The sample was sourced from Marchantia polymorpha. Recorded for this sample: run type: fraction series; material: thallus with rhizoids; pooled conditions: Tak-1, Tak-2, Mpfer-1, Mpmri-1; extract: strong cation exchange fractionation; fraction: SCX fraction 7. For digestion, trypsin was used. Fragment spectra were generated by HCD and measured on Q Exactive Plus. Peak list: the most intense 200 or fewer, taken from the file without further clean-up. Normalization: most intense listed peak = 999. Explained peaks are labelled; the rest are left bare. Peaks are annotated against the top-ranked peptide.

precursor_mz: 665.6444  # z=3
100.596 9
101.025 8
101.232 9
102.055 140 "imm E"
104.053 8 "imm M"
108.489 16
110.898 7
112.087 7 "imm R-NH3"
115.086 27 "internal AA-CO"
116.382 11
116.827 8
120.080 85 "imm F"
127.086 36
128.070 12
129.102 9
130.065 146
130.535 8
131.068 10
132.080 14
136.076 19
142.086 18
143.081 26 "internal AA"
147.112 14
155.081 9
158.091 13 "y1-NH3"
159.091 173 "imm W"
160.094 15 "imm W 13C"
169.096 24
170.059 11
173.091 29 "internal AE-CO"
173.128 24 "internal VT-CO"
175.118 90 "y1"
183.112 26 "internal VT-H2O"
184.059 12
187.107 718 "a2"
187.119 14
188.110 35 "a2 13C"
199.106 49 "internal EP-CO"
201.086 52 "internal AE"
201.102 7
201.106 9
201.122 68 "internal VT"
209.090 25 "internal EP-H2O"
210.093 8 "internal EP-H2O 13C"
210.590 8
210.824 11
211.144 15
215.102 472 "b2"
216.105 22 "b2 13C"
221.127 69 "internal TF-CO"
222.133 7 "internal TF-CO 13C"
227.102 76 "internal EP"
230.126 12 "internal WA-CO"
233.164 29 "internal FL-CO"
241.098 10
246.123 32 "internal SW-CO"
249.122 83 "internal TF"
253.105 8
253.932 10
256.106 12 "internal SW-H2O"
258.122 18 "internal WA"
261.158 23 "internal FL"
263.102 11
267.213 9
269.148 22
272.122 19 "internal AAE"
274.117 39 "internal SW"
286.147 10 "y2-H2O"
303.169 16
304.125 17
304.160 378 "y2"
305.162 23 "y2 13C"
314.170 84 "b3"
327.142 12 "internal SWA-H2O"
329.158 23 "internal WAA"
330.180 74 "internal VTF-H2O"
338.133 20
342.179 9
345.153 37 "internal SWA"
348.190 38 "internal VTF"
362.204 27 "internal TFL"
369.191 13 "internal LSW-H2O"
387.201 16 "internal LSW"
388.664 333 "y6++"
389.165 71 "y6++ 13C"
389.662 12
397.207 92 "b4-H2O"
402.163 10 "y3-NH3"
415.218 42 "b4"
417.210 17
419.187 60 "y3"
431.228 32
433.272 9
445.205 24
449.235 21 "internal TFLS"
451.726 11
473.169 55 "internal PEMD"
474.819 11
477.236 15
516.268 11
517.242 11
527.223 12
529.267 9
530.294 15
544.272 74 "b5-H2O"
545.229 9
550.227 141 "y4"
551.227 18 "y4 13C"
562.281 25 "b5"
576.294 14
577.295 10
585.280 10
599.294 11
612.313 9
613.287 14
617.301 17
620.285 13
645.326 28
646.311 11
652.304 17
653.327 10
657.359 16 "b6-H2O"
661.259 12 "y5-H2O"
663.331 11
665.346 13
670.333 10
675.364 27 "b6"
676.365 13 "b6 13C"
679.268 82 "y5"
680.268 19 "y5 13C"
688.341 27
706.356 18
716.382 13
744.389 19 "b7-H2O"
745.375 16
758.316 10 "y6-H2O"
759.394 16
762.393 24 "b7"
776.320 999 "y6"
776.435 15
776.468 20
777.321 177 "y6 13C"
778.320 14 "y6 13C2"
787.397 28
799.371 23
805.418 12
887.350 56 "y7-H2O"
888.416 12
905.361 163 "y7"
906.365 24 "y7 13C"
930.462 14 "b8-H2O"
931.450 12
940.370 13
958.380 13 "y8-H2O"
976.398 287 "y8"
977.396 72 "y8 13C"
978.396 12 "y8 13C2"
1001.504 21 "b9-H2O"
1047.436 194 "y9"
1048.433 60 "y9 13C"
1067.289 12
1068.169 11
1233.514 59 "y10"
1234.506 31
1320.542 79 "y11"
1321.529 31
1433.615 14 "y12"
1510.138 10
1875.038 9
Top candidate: DVVTFLSWAAEPEMDER
P(correct): 99%
Theoretical neutral mass: 1993.9091 Da
Precursor mass error: +1.1 ppm
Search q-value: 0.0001
Protein: Cytochrome c domain-containing protein (AXG93_4859s1000, A0A176WEB2)
Position in protein: 262-278
Organism: Marchantia polymorpha
Stretches of unproven order: D1-V2